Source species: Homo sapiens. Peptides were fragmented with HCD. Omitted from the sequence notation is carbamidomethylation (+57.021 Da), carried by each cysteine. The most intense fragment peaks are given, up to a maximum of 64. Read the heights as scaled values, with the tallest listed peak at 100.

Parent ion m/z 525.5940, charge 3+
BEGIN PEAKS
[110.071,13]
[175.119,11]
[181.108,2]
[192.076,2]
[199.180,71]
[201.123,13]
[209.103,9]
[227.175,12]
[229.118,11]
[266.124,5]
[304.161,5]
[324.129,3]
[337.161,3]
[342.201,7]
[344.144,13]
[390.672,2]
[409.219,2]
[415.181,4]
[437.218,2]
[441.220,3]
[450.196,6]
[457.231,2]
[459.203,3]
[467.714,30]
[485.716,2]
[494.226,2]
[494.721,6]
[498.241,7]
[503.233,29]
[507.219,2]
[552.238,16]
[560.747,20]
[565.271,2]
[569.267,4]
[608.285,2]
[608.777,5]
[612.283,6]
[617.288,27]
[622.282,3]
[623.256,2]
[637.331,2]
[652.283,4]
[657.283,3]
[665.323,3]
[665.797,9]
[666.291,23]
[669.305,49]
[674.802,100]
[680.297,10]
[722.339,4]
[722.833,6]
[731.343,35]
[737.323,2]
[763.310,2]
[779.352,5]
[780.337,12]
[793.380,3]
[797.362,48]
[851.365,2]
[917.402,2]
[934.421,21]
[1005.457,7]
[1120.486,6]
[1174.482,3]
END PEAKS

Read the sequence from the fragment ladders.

The precursor sits at m/z 525.5940 with charge 3+, so the neutral mass is 1573.760 Da.

y series (read from the C-terminus; start 19.018, water plus a proton):
y1 175.119: +156.101 = R
y2 304.161: +129.042 = E
y3 441.220: +137.059 = H
y4 498.241: +57.021 = G
y5 612.283: +114.042 = N
y6 669.305: +57.022 = G
y7 797.362: +128.057 = Q
y8 934.421: +137.059 = H
y9 1005.457: +71.036 = A
y10 1120.486: +115.029 = D
From the last y ion to the intact peptide (MH+): 454.28 = a gap of unknown composition

We read the b series from the N-terminus, starting from a proton (1.007):
b2 227.175: +226.168 = possibly L/I + L/I
b3 342.201: +115.026 = D

The complement of y 1120.486 lies 113.09 from b 342.201: L/I

What the steps support is [226.168 Da]DLDAHQGNGHER; they leave the rest open. L stands for leucine or isoleucine, which have the same mass.

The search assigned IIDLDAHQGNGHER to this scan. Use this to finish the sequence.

The gap of 226.168 is II, calculated 226.168.
Total: 1573.760 Da calculated, 1573.760 Da from the precursor.

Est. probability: 0.99
Matched peaks: {"175.119": "y1", "304.161": "y2", "441.220": "y3", "498.241": "y4", "612.283": "y5", "669.305": "y6", "797.362": "y7", "934.421": "y8", "467.714": "y8(2+)", "1005.457": "y9", "503.233": "y9(2+)", "1120.486": "y10", "560.747": "y10(2+)", "617.288": "y11(2+)", "674.802": "y12(2+)", "731.343": "y13(2+)", "227.175": "b2", "342.201": "b3", "652.283": "y6-17", "779.352": "y7-18", "780.337": "y7-17", "390.672": "y7-17(2+)", "917.402": "y8-17", "459.203": "y8-17(2+)", "494.226": "y9-18(2+)", "494.721": "y9-17(2+)", "552.238": "y10-17(2+)", "608.285": "y11-18(2+)", "608.777": "y11-17(2+)", "665.797": "y12-18(2+)", "666.291": "y12-17(2+)", "722.339": "y13-18(2+)", "722.833": "y13-17(2+)", "199.180": "a2", "181.108": "internal AH-28", "201.123": "internal ID-28", "209.103": "internal AH", "229.118": "internal ID", "266.124": "internal HQ", "324.129": "internal DAH", "337.161": "internal AHQ", "344.144": "internal DLD", "415.181": "internal DLDA", "457.231": "internal IDLD", "110.071": "imm H"}